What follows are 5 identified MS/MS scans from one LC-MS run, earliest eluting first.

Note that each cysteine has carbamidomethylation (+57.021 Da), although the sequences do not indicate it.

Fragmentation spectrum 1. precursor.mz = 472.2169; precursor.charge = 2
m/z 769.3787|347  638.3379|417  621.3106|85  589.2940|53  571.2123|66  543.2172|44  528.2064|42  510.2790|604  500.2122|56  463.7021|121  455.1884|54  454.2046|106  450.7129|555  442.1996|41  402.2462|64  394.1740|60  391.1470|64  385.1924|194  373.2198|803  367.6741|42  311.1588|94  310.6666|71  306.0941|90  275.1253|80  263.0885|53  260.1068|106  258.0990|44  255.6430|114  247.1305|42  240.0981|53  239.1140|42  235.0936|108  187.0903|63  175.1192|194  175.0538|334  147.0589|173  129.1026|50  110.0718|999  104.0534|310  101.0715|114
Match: [Carbamyl]-MMQHPTR
Confidence in the match: high
Elemental formula: C37H62N14O11S2
Bond coverage: 5 of 6
Protein match: E3 ubiquitin-protein ligase Arkadia (RNF111, Q6ZNA4)
Taxon: Homo sapiens
Assignments:
m/z 101.0715: imm(Q)
m/z 104.0534: imm(M)
m/z 110.0718: imm(H)
m/z 147.0589: a1
m/z 175.0538: b1
m/z 175.1192: y1
m/z 247.1305: y4-NH3^2
m/z 255.6430: y4^2
m/z 260.1068: int MQ
m/z 306.0941: b2
m/z 310.6666: y5-H2O^2
m/z 311.1588: y5-NH3^2
m/z 373.2198: y3
m/z 385.1924: y6^2
m/z 463.7021: precursor-NH3^2
m/z 510.2790: y4
m/z 543.2172: a4
m/z 571.2123: b4
m/z 621.3106: y5-NH3
m/z 638.3379: y5
m/z 769.3787: y6

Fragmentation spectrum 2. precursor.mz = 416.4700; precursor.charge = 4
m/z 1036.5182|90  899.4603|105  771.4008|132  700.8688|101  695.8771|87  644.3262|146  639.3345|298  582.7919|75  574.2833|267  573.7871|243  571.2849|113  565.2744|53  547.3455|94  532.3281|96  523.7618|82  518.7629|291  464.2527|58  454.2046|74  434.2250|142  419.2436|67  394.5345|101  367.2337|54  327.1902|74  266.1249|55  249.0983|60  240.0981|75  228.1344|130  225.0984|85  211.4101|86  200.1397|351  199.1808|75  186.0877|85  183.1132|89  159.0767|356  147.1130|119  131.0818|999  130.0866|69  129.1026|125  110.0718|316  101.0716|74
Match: SANLIQHQSIHTGEK
Confidence in the match: high
Elemental formula: C70H115N23O24
Bond coverage: 10 of 14
Protein match: Zinc finger protein 780A (ZNF780A, O75290)
Taxon: Homo sapiens
Assignments:
m/z 101.0716: imm(Q)
m/z 110.0718: imm(H)
m/z 129.1026: y1-H2O
m/z 130.0866: y1-NH3
m/z 131.0818: a2
m/z 147.1130: y1
m/z 159.0767: b2
m/z 186.0877: int AN
m/z 200.1397: int NL-CO
m/z 228.1344: int NL
m/z 266.1249: int QH
m/z 434.2250: y4
m/z 464.2527: y12^3
m/z 518.7629: y9^2
m/z 571.2849: y5
m/z 573.7871: y10-H2O^2
m/z 574.2833: y10-NH3^2
m/z 582.7919: y10^2
m/z 639.3345: y11^2
m/z 695.8771: y12^2
m/z 771.4008: y7
m/z 899.4603: y8
m/z 1036.5182: y9

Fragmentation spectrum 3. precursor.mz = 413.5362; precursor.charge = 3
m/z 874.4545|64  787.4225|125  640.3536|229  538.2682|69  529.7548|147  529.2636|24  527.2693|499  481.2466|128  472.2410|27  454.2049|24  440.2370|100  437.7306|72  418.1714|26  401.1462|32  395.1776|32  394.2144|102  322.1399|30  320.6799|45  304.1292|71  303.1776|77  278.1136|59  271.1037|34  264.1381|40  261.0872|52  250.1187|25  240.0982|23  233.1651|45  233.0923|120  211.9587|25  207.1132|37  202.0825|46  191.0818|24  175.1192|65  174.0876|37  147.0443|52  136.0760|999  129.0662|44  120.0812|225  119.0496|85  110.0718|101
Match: YNSSFISHQR
Confidence in the match: high
Elemental formula: C54H79N17O17
Bond coverage: 9 of 9
Protein match: Zinc finger protein 485 (ZNF485, Q8NCK3)
Taxon: Homo sapiens
Assignments:
m/z 110.0718: imm(H)
m/z 120.0812: imm(F)
m/z 136.0760: imm(Y)
m/z 174.0876: int NS-CO
m/z 175.1192: y1
m/z 202.0825: int NS
m/z 250.1187: a2
m/z 261.0872: b2-NH3
m/z 264.1381: y4^2
m/z 278.1136: b2
m/z 303.1776: y2
m/z 304.1292: int SSF-H2O
m/z 320.6799: y5^2
m/z 322.1399: int SSF
m/z 394.2144: y6^2
m/z 437.7306: y7^2
m/z 440.2370: y3
m/z 472.2410: y8-H2O^2
m/z 481.2466: y8^2
m/z 527.2693: y4
m/z 529.2636: y9-H2O^2
m/z 529.7548: y9-NH3^2
m/z 538.2682: y9^2
m/z 640.3536: y5
m/z 787.4225: y6
m/z 874.4545: y7

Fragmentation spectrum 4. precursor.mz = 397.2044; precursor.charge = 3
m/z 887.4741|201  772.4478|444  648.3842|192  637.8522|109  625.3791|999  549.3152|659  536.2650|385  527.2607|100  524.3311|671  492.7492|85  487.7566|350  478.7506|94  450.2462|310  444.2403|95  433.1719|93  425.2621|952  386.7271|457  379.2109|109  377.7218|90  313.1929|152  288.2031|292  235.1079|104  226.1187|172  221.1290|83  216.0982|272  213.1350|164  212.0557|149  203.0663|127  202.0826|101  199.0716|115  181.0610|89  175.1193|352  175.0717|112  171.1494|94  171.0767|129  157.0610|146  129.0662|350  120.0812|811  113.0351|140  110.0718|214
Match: TNSDFTVHLR
Confidence in the match: high
Elemental formula: C51H80N16O17
Bond coverage: 8 of 9
Protein match: Zinc finger protein 624 (ZNF624, Q9P2J8)
Taxon: Homo sapiens
Assignments:
m/z 110.0718: imm(H)
m/z 120.0812: imm(F)
m/z 175.0717: int SD-CO
m/z 175.1193: y1
m/z 199.0716: b2-NH3
m/z 202.0826: int NS
m/z 203.0663: int SD
m/z 213.1350: y3^2
m/z 216.0982: b2
m/z 288.2031: y2
m/z 313.1929: y5^2
m/z 377.7218: y6-H2O^2
m/z 386.7271: y6^2
m/z 425.2621: y3
m/z 444.2403: y7^2
m/z 478.7506: y8-H2O^2
m/z 487.7566: y8^2
m/z 524.3311: y4
m/z 536.2650: y9-NH3^2
m/z 625.3791: y5
m/z 772.4478: y6
m/z 887.4741: y7

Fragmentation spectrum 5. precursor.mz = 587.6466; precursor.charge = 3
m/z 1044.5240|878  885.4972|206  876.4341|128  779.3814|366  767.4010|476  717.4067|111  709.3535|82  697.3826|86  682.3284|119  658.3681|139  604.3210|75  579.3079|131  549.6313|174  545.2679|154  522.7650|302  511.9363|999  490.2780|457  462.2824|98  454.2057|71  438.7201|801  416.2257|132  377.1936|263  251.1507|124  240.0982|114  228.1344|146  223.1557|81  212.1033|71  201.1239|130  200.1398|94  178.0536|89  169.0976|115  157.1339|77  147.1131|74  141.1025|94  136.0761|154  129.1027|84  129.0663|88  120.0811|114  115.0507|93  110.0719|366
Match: [Carbamyl]-ALPAAHIPAPPHEGSPR
Confidence in the match: high
Elemental formula: C78H121N25O22
Bond coverage: 9 of 16
Protein match: Zinc finger protein with KRAB and SCAN domains 1 (ZKSCAN1, P17029)
Taxon: Homo sapiens
Assignments:
m/z 110.0719: imm(H)
m/z 115.0507: b1
m/z 141.1025: int PA-CO
m/z 169.0976: int PA
m/z 200.1398: a2
m/z 223.1557: int HI-CO
m/z 228.1344: b2
m/z 251.1507: int HI
m/z 377.1936: int PAAH
m/z 416.2257: y4
m/z 438.7201: y8^2
m/z 490.2780: int PAAHI
m/z 511.9363: y15^3
m/z 522.7650: y10^2
m/z 545.2679: y5
m/z 549.6313: y16^3
m/z 579.3079: y11^2
m/z 604.3210: b6
m/z 682.3284: y6
m/z 717.4067: b7
m/z 767.4010: y15^2
m/z 779.3814: y7
m/z 876.4341: y8
m/z 885.4972: b9
m/z 1044.5240: y10

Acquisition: Source species: Homo sapiens. The sample: strain: U2OS; material: cells; method: Q Exactive HF; fraction: F4. Proteins were subjected to digestion with trypsin. How were the ions fragmented? By HCD.